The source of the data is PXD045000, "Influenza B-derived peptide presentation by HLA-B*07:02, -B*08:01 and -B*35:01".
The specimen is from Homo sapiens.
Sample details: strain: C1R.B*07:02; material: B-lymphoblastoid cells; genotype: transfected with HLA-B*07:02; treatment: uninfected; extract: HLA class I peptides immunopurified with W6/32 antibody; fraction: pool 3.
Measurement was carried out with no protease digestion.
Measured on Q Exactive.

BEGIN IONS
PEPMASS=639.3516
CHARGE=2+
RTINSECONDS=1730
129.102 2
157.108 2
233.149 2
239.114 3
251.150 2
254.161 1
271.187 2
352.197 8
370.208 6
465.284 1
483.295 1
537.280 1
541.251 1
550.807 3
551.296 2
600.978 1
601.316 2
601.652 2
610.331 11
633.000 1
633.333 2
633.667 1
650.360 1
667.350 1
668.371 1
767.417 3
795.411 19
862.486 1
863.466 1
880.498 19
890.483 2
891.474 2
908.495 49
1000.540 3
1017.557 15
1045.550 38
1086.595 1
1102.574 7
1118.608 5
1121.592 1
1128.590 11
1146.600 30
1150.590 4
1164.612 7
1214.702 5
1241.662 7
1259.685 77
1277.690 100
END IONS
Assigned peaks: 233.15 y2, 370.21 y3, 483.30 y4, 668.37 y6, 1121.59 y11, 254.16 b2, 610.33 b6, 667.35 b7, 795.41 b8, 908.50 b9, 1045.55 b10, 1146.60 b11, 352.20 y3-18, 465.28 y4-18, 650.36 y6-18, 890.48 b9-18, 891.47 b9-17, 1128.59 b11-18, 767.42 a8, 880.50 a9, 1017.56 a10, 1118.61 a11, 1277.69 parent
Rank 1: RPVAADGQLHTL (99%)
Elemental formula: C55H92N18O17
Calculated monoisotopic mass: 1276.6888 Da
Cleavages seen: 8 of 11
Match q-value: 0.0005
Taxon: Homo sapiens
Neutral mass: 1276.689 Da